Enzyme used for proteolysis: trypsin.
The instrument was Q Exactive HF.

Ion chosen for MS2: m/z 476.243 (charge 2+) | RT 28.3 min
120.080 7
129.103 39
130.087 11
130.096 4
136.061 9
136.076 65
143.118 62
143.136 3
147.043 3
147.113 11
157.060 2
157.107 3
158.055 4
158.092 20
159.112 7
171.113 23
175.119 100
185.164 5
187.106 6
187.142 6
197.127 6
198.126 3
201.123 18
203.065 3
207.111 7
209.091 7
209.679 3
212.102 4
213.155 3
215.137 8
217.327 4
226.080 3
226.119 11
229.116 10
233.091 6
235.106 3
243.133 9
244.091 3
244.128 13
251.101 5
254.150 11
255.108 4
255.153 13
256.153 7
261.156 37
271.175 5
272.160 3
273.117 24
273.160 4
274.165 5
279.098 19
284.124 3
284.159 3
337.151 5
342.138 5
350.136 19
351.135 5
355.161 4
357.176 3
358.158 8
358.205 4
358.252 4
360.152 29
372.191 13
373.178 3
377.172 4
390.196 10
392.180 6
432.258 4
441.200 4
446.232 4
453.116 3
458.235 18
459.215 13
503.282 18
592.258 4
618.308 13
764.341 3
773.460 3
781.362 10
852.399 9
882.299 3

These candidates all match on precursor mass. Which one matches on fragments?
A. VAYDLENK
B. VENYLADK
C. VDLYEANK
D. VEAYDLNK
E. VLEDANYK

Answer: A

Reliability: 99%
Annotated peaks:
136.076: immonium Y
143.118: a2
129.103: y1-H2O
261.156: y2
171.113: b2
350.136: int(AYD)
503.282: y4
618.308: y5
372.191: y3-H2O
244.128: y2-NH3
147.113: y1
130.087: y1-NH3
390.196: y3
781.362: y6
852.399: y7
358.158: int(DLE)
392.180: int(YDL)
764.341: y6-NH3
357.176: int(LEN)
373.178: y3-NH3